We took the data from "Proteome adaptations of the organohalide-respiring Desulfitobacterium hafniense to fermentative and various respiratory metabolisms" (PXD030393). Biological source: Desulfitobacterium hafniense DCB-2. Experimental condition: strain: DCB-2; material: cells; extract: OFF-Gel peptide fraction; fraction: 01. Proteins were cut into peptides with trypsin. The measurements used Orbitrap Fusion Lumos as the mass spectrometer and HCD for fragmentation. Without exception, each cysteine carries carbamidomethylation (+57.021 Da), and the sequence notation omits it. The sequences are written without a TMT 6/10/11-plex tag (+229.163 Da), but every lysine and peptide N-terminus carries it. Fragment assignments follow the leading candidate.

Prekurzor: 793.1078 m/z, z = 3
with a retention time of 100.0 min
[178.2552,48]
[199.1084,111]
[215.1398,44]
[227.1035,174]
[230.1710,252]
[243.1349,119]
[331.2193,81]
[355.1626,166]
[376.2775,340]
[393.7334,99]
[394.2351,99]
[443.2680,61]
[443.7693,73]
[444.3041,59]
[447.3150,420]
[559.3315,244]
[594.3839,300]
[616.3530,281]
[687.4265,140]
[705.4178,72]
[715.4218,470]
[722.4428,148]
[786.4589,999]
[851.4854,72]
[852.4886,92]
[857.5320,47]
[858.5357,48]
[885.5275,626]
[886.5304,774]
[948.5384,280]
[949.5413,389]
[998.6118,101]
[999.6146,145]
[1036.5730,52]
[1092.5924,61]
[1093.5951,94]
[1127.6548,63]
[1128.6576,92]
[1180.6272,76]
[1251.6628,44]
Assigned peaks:
376.2775: y1
447.3150: y2
594.3839: y3
722.4428: y4
851.4854: y5
948.5384: y6
1092.5924: y8
331.2193: b1
444.3041: b2
559.3315: b3
616.3530: b4
715.4218: b5
786.4589: b6
885.5275: b7
998.6118: b8
1127.6548: b9
705.4178: y4-NH3
687.4265: a5
857.5320: a7
199.1084: int PE-CO
215.1398: int IE-CO
227.1035: int PE
243.1349: int IE
355.1626: int PEQ
230.1710: whole tag
858.5357: a7+i
First choice: TIDGVAVIEASGSPEQFAK
Estimated probability: 0.99
Mods: only the fixed ones; Formula: C100[13C]8H175N23[15N]2O34; Mass error: +3.1 ppm; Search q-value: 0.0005; Source protein: CO dehydrogenase/acetyl-CoA synthase delta subunit, TIM barrel (Dhaf_2796, B8FXA1); Protein positions: 124-142; Species: Desulfitobacterium hafniense